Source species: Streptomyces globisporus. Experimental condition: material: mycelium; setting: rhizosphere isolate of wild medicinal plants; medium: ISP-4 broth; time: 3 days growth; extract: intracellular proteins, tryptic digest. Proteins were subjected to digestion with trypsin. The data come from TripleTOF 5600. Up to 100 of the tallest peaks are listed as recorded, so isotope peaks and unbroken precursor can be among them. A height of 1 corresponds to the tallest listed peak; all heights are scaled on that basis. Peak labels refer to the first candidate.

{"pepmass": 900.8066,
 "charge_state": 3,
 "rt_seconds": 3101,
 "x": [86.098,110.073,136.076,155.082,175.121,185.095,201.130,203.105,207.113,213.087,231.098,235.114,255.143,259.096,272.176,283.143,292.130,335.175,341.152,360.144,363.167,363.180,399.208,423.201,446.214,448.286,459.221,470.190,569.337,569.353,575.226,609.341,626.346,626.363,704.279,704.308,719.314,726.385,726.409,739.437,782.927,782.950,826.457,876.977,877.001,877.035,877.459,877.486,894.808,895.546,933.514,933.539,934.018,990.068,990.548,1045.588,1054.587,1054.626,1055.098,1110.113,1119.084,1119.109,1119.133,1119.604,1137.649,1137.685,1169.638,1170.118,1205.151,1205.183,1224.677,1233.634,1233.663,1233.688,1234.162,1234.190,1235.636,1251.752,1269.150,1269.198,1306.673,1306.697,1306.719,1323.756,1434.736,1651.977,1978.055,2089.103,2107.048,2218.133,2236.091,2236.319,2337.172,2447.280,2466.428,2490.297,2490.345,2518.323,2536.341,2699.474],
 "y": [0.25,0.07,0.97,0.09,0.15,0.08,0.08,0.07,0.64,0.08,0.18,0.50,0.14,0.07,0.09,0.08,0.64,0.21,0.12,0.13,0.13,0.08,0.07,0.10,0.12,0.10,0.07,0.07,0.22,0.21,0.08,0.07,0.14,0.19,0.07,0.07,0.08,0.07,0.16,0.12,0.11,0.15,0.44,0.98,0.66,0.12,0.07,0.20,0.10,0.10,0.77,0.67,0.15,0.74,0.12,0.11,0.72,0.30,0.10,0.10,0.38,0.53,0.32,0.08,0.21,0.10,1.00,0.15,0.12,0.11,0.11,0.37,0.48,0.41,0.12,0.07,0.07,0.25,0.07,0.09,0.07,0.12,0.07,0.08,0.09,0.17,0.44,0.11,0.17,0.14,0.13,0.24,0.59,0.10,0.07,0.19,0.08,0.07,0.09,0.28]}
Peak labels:
mz,ion
86.098,immonium L/I
136.076,immonium Y
155.082,int(PG)
175.121,y1
203.105,int(TE-CO)
207.113,a2
213.087,int(TE-H2O)
231.098,int(TE)
255.143,y2-NH3
272.176,y2
292.130,b3
363.167,b4
448.286,y8 2+
569.337,y10 2+
609.341,y6-NH3
626.363,y6
704.279,b7-H2O
726.409,y13 2+
739.437,y7
782.950,y14 2+
826.457,y15 2+
876.977,y16 2+
894.808,prec-H2O 3+
895.546,y8
933.514,y17 2+
934.018,y17 2+ iso1
990.068,y18 2+
1045.588,y19-H2O 2+
1054.587,y19 2+
1055.098,y19 2+ iso1
1110.113,y20-H2O 2+
1119.109,y20 2+
1119.604,y20 2+ iso1
1137.685,y10
1169.638,y21 2+
1205.151,y22 2+
1224.677,y23-H2O 2+
1233.663,y23 2+
1234.162,y23 2+ iso1
1269.198,y24 2+
1306.719,y12-NH3
1323.756,y12
First choice: YAGATEELLTSLQADLERLPGISPR (very high, 99%)
Mods: none; Formula: C118H194N32O40; Calculated mass: 2699.4130 Da; Mass error: -5.6 ppm; Share of listed intensity explained: 53%; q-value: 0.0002; Protein's organism: Streptomyces globisporus; Measured neutral mass: 2699.398 Da; Order not fixed by the main ion series: A14-D15, L16-E17, P20-S23